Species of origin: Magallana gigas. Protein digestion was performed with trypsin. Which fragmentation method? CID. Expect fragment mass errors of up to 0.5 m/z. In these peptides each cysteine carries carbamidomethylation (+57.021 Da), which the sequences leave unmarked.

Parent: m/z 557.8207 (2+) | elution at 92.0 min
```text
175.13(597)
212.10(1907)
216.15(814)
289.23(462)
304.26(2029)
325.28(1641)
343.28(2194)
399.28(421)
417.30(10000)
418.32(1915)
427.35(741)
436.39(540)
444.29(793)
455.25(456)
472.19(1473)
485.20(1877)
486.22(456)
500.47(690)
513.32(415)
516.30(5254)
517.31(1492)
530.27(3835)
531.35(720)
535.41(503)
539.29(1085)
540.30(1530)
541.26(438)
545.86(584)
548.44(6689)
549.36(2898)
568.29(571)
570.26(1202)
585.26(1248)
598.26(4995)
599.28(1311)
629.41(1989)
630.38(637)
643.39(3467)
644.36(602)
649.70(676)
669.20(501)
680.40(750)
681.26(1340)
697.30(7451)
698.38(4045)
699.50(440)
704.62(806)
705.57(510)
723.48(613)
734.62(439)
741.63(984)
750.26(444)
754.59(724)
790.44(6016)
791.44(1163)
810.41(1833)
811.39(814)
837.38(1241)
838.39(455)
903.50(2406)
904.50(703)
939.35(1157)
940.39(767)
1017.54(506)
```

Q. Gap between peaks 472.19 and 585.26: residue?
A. The step is 113.07; leucine or isoleucine (L/I) has residue mass 113.08 and matches it.

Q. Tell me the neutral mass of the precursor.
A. 1113.627 Da, from (m/z − 1.00728) × 2.

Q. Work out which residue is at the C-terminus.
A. R = arginine.

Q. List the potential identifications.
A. PNIFILQNR - 99%

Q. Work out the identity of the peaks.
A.
  175.13 y1
  212.10 b2
  289.23 y2
  325.28 b3
  399.28 y3-H2O
  417.30 y3
  418.32 y3 isotope
  455.25 b4-NH3
  472.19 b4
  513.32 y4-NH3
  530.27 y4
  531.35 y4 isotope
  548.44 prec-H2O(2+)
  568.29 b5-NH3
  585.26 b5
  643.39 y5
  644.36 y5 isotope
  680.40 b6-H2O
  790.44 y6
  791.44 y6 isotope
  903.50 y7
  904.50 y7 isotope
  1017.54 y8

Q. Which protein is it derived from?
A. Dynamin-type G domain-containing protein (A0A8W8K731), residues 244 to 252; the same sequence is also encoded elsewhere (other genes: 1).

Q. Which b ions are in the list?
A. b2, b3, b4 and b5.